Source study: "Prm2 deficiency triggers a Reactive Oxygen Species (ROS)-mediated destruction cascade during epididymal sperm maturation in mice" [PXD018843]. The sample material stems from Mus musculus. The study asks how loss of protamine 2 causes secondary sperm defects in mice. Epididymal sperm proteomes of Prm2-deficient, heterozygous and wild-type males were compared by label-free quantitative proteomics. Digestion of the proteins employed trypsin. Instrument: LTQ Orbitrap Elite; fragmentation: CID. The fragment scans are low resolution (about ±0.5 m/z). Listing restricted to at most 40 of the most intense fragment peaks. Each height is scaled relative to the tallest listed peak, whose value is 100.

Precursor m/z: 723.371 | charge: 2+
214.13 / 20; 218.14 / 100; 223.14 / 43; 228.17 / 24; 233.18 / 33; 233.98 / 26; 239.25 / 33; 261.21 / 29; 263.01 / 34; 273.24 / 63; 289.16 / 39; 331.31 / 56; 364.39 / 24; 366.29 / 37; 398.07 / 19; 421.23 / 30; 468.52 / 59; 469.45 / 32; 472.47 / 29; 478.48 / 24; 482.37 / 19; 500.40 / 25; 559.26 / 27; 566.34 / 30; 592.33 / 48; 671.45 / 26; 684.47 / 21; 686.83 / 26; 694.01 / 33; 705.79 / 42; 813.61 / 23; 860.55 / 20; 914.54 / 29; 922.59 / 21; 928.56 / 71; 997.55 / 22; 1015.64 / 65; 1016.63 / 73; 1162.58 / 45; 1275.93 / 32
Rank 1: AVLFSDESEHIAK
Certainty: almost certain
Matched intensity: 36%; Protein: Cytosolic 5'-nucleotidase 1B (Nt5c1b, Q91YE9); Position in protein: 431-443; Organism: Mus musculus; Measured neutral mass: 1444.727 Da; Specificity: one end was not made by the enzyme; Order taken from the database: A1-V2, S8-E9, A12-K13
Annotation:
y2: 218.14
y3: 331.31
y4: 468.52
b5-H2O: 500.40
y6: 684.47
y7: 813.61
y8: 928.56
y9-H2O: 997.55
y9: 1015.64
y10: 1162.58
y11: 1275.93